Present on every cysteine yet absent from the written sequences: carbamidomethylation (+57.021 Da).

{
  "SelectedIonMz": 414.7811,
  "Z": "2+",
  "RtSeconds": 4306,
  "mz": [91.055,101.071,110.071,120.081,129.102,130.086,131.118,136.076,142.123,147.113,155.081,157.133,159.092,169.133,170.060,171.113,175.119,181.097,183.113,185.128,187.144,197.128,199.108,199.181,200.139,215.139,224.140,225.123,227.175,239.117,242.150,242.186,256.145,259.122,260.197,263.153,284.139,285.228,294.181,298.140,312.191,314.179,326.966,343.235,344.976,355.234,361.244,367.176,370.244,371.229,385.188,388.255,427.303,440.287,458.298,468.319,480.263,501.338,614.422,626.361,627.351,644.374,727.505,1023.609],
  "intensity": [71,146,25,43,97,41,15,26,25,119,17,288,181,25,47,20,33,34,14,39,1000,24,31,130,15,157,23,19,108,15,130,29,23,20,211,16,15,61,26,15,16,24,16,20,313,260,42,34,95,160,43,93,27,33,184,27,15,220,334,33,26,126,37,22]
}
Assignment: TLILQLK
Assignment confidence: 0.99
Modified residues: none; Molecular formula: C39H73N9O10; Mass error: -0.5 ppm; Share of listed intensity explained: 61%; Backbone bonds with an ion: 6 of 6; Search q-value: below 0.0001
Fragment assignments: a2 at 187.14; y5 at 614.42; int. ILQ at 355.23; y4 at 501.34; y2 at 260.20; y3-17 at 371.23; b2 at 215.14; immonium Q at 101.07; int. LI-28 at 199.18; int. LQ at 242.15; y1 at 147.11; int. LI at 227.18; y1-18 at 129.10; y3-18 at 370.24; y3 at 388.26; y1-17 at 130.09; y6 at 727.51; y2-18 at 242.19; int. LILQ at 468.32; b2-18 at 197.13

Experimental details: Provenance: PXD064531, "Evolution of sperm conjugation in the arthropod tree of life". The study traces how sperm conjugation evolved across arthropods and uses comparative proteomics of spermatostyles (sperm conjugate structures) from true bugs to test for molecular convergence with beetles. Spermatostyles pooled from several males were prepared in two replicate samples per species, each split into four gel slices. Experimental condition: organism: Cuerna striata; material: spermatostyles (pooled from several males); extract: SDS-PAGE gel slice, in-gel tryptic digest; fraction: gel slice 2. The proteins had been digested by trypsin. Instrument = Orbitrap Fusion Lumos.